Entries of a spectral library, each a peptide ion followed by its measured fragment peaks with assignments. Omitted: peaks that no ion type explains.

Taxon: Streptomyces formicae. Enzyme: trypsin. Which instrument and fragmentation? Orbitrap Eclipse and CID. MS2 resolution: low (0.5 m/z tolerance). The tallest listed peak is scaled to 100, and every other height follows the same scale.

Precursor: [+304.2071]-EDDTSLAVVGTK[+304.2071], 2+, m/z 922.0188
451.4 <22%> (y1)
549.3 <28%> (b2)
552.3 <24%> (y2)
609.4 <91%> (y3)
664.3 <44%> (b3)
708.4 <73%> (y4)
709.4 <10%> (y4 isotope)
765.4 <9%> (b4)
807.6 <43%> (y5)
852.3 <8%> (b5)
878.5 <40%> (y6)
913.0 <58%> (precursor-H2O 2+)
947.5 <17%> (b6-H2O)
965.5 <22%> (b6)
1036.5 <70%> (b7)
1037.5 <12%> (b7 isotope)
1078.6 <16%> (y8)
1135.6 <100%> (b8)
1136.6 <17%> (b8 isotope)
1161.6 <8%> (y9-H2O)
1179.7 <44%> (y9)
1180.8 <7%> (y9 isotope)
1234.6 <90%> (b9)
1235.6 <13%> (b9 isotope)
1291.6 <19%> (b10)
1294.6 <26%> (y10)
1392.7 <21%> (b11)
1409.8 <19%> (y11)
Est. probability: 99%

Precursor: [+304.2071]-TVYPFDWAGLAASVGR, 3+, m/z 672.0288
232.1 <13%> (y2)
331.2 <32%> (y3)
418.3 <54%> (y4)
489.3 <100%> (y5)
490.3 <32%> (y5 isotope)
505.3 <20%> (b2)
514.3 <10%> (b6 2+)
560.3 <64%> (y6)
561.3 <23%> (y6 isotope)
642.8 <56%> (b8 2+)
727.8 <41%> (b10 2+)
730.4 <77%> (y8)
731.4 <48%> (y8 isotope)
763.3 <53%> (b11 2+)
799.4 <88%> (b12 2+)
801.4 <19%> (y9)
802.5 <10%> (y9 isotope)
842.4 <14%> (b13 2+)
882.9 <12%> (b14-H2O 2+)
1027.5 <23%> (b6)
Est. probability: 99%